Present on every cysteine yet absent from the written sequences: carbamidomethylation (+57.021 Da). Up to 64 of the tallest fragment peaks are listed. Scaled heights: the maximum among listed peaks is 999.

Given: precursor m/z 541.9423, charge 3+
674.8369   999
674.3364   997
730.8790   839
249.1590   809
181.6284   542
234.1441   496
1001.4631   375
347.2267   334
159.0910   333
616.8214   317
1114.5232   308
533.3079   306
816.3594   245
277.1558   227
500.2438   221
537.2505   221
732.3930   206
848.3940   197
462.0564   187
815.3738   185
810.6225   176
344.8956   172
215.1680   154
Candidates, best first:
* YIDRIDWEWLSK, probability 0.98
Mods: none; Protein: Uncharacterized glycosyl hydrolase YBR056W (YBR056W, P38081); Organism: Saccharomyces cerevisiae
Peaks accounted for: 159.09 = imm W, 234.14 = y2, 249.16 = a2, 277.16 = b2, 347.23 = y3, 500.24 = internal DRID, 533.31 = y4, 537.25 = b8-H2O++, 616.82 = y9++, 674.34 = y10++, 674.84 = y10++ M+1, 730.88 = y11++

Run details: The sample analysed here came from Saccharomyces cerevisiae. Sample conditions: strain: BY4741; material: isolated vacuoles; genotype: vps35 deletion; time: stationary phase. Digested with trypsin. Mass spectrometer: Orbitrap Eclipse. Fragmentation method: HCD.